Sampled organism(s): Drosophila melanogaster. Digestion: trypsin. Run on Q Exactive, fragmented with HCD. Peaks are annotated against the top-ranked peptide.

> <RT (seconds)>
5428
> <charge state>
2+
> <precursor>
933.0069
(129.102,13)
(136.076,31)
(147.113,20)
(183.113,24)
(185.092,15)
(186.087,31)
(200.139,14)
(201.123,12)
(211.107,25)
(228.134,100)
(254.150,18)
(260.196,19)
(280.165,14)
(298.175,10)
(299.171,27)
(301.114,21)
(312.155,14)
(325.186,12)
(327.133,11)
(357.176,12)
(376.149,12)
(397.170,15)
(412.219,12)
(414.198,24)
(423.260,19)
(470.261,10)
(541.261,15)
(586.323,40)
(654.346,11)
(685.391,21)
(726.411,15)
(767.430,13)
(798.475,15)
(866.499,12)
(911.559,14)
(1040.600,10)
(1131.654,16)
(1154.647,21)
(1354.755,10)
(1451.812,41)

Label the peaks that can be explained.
{"129.102": "y1-H2O", "136.076": "imm(Y)", "147.113": "y1", "183.113": "int(SL-H2O)", "185.092": "int(PS)", "186.087": "int(NA)", "200.139": "a2", "201.123": "int(SL)", "211.107": "b2-NH3", "228.134": "b2", "260.196": "y2", "280.165": "int(PSL-H2O)", "298.175": "int(PSL)", "299.171": "b3", "301.114": "int(NAD)", "327.133": "int(YY)", "357.176": "int(LNE)", "397.170": "b4-NH3", "412.219": "int(PSLN)", "414.198": "b4", "423.260": "y3", "470.261": "int(LNEL)", "541.261": "int(PSLNE)", "586.323": "y4", "654.346": "int(PSLNEL)", "685.391": "y5", "726.411": "y12^2+", "798.475": "y6", "911.559": "y7", "1040.600": "y8", "1154.647": "y9", "1354.755": "y11", "1451.812": "y12"}

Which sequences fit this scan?
1) LNADPSLNELLVYYLK, 99%